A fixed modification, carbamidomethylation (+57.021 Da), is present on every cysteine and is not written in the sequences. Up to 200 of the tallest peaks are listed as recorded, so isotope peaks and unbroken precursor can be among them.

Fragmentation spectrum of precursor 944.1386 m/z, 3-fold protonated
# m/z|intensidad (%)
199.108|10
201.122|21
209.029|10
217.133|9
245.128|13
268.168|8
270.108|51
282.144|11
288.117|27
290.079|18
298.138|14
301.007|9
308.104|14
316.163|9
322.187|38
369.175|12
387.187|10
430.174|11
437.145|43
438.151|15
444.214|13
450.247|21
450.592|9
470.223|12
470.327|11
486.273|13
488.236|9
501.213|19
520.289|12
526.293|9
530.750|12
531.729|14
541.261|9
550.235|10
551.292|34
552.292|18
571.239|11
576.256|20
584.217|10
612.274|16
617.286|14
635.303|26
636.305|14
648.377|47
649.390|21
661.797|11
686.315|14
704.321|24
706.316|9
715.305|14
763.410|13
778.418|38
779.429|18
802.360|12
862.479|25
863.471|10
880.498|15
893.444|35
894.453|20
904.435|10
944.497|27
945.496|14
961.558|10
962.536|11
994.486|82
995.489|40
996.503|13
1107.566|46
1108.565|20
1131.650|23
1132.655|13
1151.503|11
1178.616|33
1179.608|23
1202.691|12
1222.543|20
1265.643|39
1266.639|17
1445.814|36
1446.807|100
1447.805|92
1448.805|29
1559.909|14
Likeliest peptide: GTEVTAEFCEFLPFAGIVVN(deam)TRPFK
Match probability: 0.90
Formula: C131H196N30O38S | Theoretical neutral mass: 2829.4048 Da | Intensity explained: 31% | From protein: Rhamnogalacturonan lyase domain-containing protein (NITMOv2_3655, A0A0K2GHF5)
Peak labels: y13 (1446.807) | y13 iso1 (1447.805) | b3-H2O (270.108) | y5 (648.377) | y13 iso2 (1448.805) | b3 (288.117) | y7 (862.479) | y10 (1131.650) | y14 (1559.909) | y10 iso1 (1132.655) | internal PFAGI (486.273) | y6 (763.410) | y11 (1202.691) | b5-H2O (470.223) | b4-H2O (369.175) | y8 (961.558) | b4 (387.187) | internal CEFL (550.235) | internal FCEF (584.217) | b5 (488.236) | b6-H2O (541.261)

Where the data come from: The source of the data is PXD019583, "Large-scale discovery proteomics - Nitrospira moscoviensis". The sample comes from Nitrospira moscoviensis. Experimental condition: run type: fraction series; strain: M-1; genome: NZ_CP011801.1; material: cells; medium: NOB mineral salts medium with nitrite; setting: membrane bioreactor, steady state; extract: soluble protein fraction, high pH reversed-phase fractionated; fraction: high pH fraction 7. The peptides result from digestion with trypsin. Acquired on Q Exactive.